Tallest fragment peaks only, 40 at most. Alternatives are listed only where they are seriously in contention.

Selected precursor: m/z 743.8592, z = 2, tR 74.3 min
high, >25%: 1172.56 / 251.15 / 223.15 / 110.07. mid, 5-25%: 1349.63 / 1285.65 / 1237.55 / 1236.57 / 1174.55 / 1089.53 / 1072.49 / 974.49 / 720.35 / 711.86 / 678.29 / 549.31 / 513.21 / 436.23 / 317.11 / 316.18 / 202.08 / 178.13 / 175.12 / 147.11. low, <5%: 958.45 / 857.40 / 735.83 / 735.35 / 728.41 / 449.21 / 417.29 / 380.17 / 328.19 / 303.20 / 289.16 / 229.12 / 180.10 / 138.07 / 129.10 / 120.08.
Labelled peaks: 175.12 = y1 +R | 289.16 = y2 +N | 436.23 = y3 +F | 549.31 = y4 +L | 974.49 = y8 | 1089.53 = y9 +D | 1236.57 = y10 +M[Oxidation] | 1349.63 = y11 +I | 251.15 = b2 +HI | 513.21 = b4 +M[Oxidation]D | 728.41 = y6-NH3 | 1072.49 = y9-NH3 | 1172.56 = y10-CH4SO | 1285.65 = y11-CH4SO | 380.17 = b3-H2O | 449.21 = b4-CH4SO | 223.15 = a2 | 711.86 = precursor-CH4SO++ | 735.35 = precursor-NH3++ | 110.07 = immonium H | 120.08 = immonium F
Peptide: HIM[Oxidation]DNDPVLFNR
Posterior probability: 0.99
Close rivals: none
Mods: oxidation on M3 | Molecular formula: C64H99N19O20S | Error: +0.3 ppm | Bond coverage: 8 of 11 | Protein match: DNA-directed RNA polymerase II subunit RPB1 (RPO21, P04050) | Taxon: Saccharomyces cerevisiae

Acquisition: The sample originates from Saccharomyces cerevisiae. Experimental condition: material: whole cell lysate, affinity pulldown eluate; medium: YPD; time: mid-exponential phase. Proteins were digested with trypsin. Acquisition was done on Q Exactive.